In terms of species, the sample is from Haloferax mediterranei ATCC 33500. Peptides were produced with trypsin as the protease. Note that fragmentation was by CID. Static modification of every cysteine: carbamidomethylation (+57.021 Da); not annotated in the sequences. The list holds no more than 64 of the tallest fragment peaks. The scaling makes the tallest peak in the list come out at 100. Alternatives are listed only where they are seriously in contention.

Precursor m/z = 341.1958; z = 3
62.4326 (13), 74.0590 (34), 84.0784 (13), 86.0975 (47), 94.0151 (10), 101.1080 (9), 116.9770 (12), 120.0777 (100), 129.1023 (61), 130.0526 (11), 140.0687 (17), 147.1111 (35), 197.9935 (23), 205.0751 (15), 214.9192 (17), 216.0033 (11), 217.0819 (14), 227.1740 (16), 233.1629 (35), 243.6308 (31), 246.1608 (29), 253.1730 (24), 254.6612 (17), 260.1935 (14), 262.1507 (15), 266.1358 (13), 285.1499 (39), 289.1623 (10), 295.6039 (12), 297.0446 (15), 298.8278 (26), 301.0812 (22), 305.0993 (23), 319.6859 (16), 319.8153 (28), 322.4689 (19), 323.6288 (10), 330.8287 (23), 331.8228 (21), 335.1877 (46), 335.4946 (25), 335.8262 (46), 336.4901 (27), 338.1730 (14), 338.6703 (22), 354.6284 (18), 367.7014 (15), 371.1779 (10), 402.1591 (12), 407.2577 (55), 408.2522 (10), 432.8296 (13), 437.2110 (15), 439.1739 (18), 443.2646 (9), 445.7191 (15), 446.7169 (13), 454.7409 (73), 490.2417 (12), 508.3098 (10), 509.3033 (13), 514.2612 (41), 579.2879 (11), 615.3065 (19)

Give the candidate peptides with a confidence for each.
IRDETFIK
Estimated confidence: high
Competing matches: none

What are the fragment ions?
imm. F 120.08, y(7)(2+) 454.74, y(1)-H2O 129.10, y(3) 407.26, imm. L/I 86.10, p-H2O(3+) 335.19, b(4) 514.26, y(1) 147.11, y(1)(2+) 74.06, b(5) 615.31, y(4)(2+) 254.66, y(2) 260.19, y(4) 508.31

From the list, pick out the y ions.
y1, y2, y3, y4 and y7.

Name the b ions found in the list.
b4 and b5.

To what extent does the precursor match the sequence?
The calculated m/z is 341.1941, so the error is +5.1 ppm.

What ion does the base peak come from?
It is imm. F at m/z 120.0777: the immonium ion of phenylalanine.